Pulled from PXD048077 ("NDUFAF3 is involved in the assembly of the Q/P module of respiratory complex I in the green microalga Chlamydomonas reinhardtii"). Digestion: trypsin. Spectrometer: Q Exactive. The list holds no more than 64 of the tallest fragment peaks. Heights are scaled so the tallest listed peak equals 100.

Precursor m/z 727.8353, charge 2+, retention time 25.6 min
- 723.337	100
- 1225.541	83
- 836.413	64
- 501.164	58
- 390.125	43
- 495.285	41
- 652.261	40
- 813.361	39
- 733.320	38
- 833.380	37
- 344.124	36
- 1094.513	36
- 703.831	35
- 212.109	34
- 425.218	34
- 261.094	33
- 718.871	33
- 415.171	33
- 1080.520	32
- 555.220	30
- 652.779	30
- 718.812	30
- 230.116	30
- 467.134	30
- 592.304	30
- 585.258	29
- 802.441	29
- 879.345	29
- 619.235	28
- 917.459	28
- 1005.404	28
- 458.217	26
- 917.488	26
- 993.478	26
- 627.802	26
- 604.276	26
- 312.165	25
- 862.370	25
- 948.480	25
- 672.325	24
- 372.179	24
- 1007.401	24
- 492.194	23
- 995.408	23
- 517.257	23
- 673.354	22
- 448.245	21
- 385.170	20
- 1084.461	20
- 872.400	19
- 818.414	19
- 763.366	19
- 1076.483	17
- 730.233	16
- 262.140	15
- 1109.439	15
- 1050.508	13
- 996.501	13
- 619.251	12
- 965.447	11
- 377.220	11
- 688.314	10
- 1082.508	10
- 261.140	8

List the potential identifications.
TQMEEIMSGATEK (99%)

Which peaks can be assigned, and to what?
448.245  y4
592.304  y6
723.337  y7
836.413  y8
965.447  y9
1094.513  y10
1225.541  y11
230.116  b2
619.235  b5
1007.401  b9
818.414  y8-H2O
1076.483  y10-H2O
604.276  y11-H2O++
344.124  b3-NH3
718.812  p-H2O++
372.179  int EEI

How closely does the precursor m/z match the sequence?
From the calculated m/z, 727.8287, an error of +9.0 ppm follows.

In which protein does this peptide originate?
Dynamin N-terminal domain-containing protein (CHLRE_12g557250v5, A8JGY8), residues 13 to 25.